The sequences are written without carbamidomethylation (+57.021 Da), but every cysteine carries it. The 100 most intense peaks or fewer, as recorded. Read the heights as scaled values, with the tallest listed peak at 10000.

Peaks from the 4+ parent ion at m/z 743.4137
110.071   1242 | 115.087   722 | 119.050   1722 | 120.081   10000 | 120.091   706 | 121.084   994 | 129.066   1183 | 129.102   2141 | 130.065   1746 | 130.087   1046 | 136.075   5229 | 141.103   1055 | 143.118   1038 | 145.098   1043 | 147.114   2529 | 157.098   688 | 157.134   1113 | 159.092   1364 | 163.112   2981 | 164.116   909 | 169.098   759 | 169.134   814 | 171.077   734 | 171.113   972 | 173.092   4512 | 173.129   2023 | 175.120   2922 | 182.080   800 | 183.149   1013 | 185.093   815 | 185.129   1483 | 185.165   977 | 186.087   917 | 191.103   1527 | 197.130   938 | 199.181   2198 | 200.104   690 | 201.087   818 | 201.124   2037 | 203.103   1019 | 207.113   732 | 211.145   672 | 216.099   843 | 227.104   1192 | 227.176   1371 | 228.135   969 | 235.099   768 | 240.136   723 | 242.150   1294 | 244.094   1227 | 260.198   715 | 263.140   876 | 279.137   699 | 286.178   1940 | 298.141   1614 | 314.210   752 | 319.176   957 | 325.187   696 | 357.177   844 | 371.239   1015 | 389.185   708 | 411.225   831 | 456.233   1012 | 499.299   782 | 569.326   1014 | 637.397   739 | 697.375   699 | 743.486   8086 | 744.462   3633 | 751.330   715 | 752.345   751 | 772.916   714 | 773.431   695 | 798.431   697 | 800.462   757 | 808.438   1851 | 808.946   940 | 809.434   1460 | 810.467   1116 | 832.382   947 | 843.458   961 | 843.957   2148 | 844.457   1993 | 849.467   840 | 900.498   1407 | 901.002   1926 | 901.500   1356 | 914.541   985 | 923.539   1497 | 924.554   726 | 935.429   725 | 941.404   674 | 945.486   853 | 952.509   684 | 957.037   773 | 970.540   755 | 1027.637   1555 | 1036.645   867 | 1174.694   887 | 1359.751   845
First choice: FSTAQPEALLLLAAGQADHLLLQLHSGR
P(correct): 0.90
Not ruled out: none close
PTMs: none
Elemental formula: C133H216N38O39
Theoretical neutral mass: 2969.6087 Da
Precursor error: +5.7 ppm
Share of listed intensity explained: 31%
Backbone bonds with an ion: 16 of 27
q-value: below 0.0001
Protein: Chondroitin sulfate proteoglycan 4 (CSPG4, G1SJ72)
Order not shown by the fragments: F1-A8, G15-Q16, A17-H19, S26-G27
Annotation: 175.120 -> y1; 319.176 -> y3; 456.233 -> y4; 569.326 -> y5; 697.375 -> y6; 810.467 -> y7; 923.539 -> y8; 1036.645 -> y9; 1359.751 -> y12; 772.916 -> y14(2+); 808.438 -> y15(2+); 843.957 -> y16(2+); 900.498 -> y17(2+); 957.037 -> y18(2+); 832.382 -> b8; 945.486 -> b9; 389.185 -> b4-H2O; 207.113 -> a2; 200.104 -> internal AAG; 298.141 -> internal PEA; 411.225 -> internal PEAL; 637.397 -> internal PEALLL; 110.071 -> imm(H); 120.081 -> imm(F); 121.084 -> imm(F) 13C; 808.946 -> y15(2+) 13C; 844.457 -> y16(2+) 13C; 901.002 -> y17(2+) 13C; 901.500 -> y17(2+) 13C2

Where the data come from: The biological material was derived from Oryctolagus cuniculus. Brain-derived extracellular vesicles were isolated from young rabbits with tuberculous meningitis (Mycobacterium tuberculosis infection) and from age-matched uninfected controls. Label-free proteomics compared the EV protein content between infected and uninfected animals, with 5 animals per group. Experimental condition: material: brain-derived extracellular vesicles. The protease used was trypsin. MS instrument: Orbitrap Exploris 240.